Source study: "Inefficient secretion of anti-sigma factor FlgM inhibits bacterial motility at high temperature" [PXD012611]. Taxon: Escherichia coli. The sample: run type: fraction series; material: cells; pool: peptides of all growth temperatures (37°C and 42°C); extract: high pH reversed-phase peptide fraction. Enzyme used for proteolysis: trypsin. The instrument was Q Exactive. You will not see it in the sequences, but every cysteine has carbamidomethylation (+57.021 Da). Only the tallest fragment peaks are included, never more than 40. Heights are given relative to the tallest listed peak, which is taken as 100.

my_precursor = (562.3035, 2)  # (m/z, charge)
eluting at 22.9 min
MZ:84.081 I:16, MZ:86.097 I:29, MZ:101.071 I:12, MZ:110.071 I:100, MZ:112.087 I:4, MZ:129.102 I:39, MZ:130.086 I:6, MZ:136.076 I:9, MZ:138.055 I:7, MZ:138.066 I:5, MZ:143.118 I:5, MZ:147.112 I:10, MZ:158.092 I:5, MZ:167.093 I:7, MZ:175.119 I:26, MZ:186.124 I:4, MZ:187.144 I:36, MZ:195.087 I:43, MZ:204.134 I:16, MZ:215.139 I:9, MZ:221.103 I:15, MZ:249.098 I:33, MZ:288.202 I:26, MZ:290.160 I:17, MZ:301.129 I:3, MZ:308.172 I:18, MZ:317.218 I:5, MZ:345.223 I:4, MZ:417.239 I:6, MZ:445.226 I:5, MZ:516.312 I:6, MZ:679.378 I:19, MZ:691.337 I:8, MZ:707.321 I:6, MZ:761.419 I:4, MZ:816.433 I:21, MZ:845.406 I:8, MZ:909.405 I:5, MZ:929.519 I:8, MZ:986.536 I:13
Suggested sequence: HGLHYVELR
Estimated probability: 0.99
Calculated mass: 1122.5934 Da
Error: -0.9 ppm
Matched intensity: 59%
Bonds covered: 8 of 8
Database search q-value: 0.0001
Species: Escherichia coli
Residues whose order the peaks leave open: none
Fragment matches: imm L/I (86.097); imm H (110.071); imm R-NH3 (112.087); imm Y (136.076); y_1-NH3 (158.092); a_2 (167.093); y_1 (175.119); b_2 (195.087); y_2 (288.202); b_3-H2O (290.160); int(HY) (301.129); b_3 (308.172); y_3 (417.239); b_4 (445.226); y_4 (516.312); y_5 (679.378); y_6 (816.433); y_7 (929.519); y_8 (986.536)